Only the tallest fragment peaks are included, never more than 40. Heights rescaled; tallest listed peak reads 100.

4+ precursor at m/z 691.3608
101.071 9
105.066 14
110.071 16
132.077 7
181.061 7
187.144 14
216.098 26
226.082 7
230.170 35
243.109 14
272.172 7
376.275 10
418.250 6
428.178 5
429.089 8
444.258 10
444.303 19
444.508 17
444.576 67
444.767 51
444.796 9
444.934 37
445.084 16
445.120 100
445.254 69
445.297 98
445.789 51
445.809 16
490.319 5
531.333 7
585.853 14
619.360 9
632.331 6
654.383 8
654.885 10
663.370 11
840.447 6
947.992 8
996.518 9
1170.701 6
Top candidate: SQNQVTIPSQDQEHGHK[+229.1629]ENK[+229.1629] (confidence 0.90)
Chemical formula: C110[13C]8H190N34[15N]2O40 | Monoisotopic mass: 2761.4149 Da | Error: -0.3 ppm | Share of listed intensity explained: 21% | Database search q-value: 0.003 | Protein: Semenogelin-2 (SEMG2, Q02383) | Residues: 446-465 | Species: Homo sapiens | Measured neutral mass: 2761.414 Da
Labelled peaks: 101.07 immonium Q | 110.07 immonium H | 216.10 b2 | 230.17 intact tag | 376.28 y1 | 490.32 y2 | 585.85 y6^2 | 619.36 y3 | 632.33 y12^3 | 654.38 y7^2 | 654.89 y7^2+i | 840.45 y10^2 | 947.99 y12^2 | 996.52 y13^2 | 1170.70 y6

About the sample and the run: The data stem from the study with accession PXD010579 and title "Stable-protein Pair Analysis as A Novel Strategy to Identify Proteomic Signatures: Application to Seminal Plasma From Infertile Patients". Sample organism: Homo sapiens. Protease used: trypsin. The instrument in this experiment was LTQ Orbitrap Velos; ions were fragmented by HCD.